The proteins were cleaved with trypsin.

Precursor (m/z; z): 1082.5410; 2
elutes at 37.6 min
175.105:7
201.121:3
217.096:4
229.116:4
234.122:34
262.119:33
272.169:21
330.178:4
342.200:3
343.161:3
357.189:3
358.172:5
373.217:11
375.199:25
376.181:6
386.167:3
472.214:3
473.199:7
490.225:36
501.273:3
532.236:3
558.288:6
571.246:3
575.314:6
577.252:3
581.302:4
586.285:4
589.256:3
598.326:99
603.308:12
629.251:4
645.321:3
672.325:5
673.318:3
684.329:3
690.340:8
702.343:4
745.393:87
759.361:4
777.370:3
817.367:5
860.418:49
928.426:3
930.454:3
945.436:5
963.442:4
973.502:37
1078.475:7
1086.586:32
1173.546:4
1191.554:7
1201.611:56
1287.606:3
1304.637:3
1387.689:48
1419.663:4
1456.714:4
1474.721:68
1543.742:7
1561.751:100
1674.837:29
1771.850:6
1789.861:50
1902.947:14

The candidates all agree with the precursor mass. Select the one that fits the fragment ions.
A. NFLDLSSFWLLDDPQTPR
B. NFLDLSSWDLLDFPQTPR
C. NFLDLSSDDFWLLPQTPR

Option: B; peptide: NFLDLSSWDLLDFPQTPR. Matched b and y ion counts: 16 for A, 26 for B and 16 for C.

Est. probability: 0.99
Ion assignments:
y2 272.17
y3 373.22
y4 501.27
y5 598.33
y6 745.39
y7 860.42
y8 973.50
y9 1086.59
y10 1201.61
y11 1387.69
y12 1474.72
y13 1561.75
y14 1674.84
y15 1789.86
y16 1902.95
b2 262.12
b3 375.20
b4 490.23
b5 603.31
b6 690.34
b7 777.37
b8 963.44
b9 1078.48
b10 1191.55
b11 1304.64
b12 1419.66
y5-NH3 581.30
y12-H2O 1456.71
y13-H2O 1543.74
y15-H2O 1771.85
b3-H2O 357.19
b3-NH3 358.17
b4-H2O 472.21
b4-NH3 473.20
b5-NH3 586.29
b6-H2O 672.33
b6-NH3 673.32
b7-H2O 759.36
b8-H2O 945.44
b10-H2O 1173.55
b11-NH3 1287.61
a2 234.12
a5 575.31
int LS 201.12
int LD 229.12
int LDL 342.20
int FLD 376.18